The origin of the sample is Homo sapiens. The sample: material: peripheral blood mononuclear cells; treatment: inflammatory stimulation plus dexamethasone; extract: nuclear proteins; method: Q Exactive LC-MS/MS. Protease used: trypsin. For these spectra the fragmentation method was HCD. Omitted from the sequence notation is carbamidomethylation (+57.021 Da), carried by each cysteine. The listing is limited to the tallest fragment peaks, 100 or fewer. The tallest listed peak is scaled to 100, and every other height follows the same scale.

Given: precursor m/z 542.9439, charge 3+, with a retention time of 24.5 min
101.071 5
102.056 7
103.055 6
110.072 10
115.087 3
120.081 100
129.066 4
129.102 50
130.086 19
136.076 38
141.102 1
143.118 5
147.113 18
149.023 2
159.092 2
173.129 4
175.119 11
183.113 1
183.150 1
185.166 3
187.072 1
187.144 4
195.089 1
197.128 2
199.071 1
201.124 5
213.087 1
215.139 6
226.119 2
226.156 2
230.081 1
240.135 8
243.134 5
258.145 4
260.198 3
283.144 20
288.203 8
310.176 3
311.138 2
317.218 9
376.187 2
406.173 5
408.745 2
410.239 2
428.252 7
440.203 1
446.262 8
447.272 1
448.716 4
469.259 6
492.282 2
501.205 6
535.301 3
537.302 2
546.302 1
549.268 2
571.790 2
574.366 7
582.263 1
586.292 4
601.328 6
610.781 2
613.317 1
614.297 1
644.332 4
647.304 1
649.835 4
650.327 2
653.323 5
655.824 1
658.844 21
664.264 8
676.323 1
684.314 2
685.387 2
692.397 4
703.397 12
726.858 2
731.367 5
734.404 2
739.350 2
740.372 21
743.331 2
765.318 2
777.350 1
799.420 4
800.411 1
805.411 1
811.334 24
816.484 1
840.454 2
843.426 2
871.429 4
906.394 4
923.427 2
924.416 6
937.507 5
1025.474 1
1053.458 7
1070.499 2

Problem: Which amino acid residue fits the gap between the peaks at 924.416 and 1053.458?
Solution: The gap is 129.042, which matches glutamate (E), residue mass 129.043.

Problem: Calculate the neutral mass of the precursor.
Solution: By the relation M = (m/z − 1.00728) × 3, M is 1625.810 Da.

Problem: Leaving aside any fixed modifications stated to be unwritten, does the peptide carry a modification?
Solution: Modifications to report: none.

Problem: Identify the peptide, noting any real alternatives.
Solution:
- FYDRNDIEKEGIK | 0.99

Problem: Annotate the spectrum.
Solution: 147.113 = y1 | 260.198 = y2 | 317.218 = y3 | 446.262 = y4 | 574.366 = y5 | 703.397 = y6 | 816.484 = y7 | 408.745 = y7 2+ | 601.328 = y10 2+ | 658.844 = y11 2+ | 740.372 = y12 2+ | 311.138 = b2 | 582.263 = b4 | 811.334 = b6 | 406.173 = b6 2+ | 924.416 = b7 | 1053.458 = b8 | 684.314 = b11 2+ | 129.102 = y1-H2O | 130.086 = y1-NH3 | 428.252 = y4-H2O | 685.387 = y6-H2O | 649.835 = y11-H2O 2+ | 650.327 = y11-NH3 2+ | 731.367 = y12-H2O 2+ | 906.394 = b7-H2O | 283.144 = a2 | 1025.474 = a8 | 187.072 = internal EG | 215.139 = internal IE-CO | 240.135 = internal EK-H2O | 243.134 = internal IE | 258.145 = internal EK | 501.205 = internal DRND | 102.056 = imm(E) | 120.081 = imm(F) | 136.076 = imm(Y)

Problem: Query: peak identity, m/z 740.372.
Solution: Ion y12 2+ is the peak at m/z 740.372: the last 12 residues (YDRNDIEKEGIK), charge 2+.

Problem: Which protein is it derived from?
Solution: mRNA-capping enzyme (RNGTT, O60942), residues 73 to 85.

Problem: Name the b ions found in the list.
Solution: b2, b4, b6, b7, b8 and b11.

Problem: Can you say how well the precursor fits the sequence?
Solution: By calculation the m/z is 542.9423, which means an error of +3.0 ppm.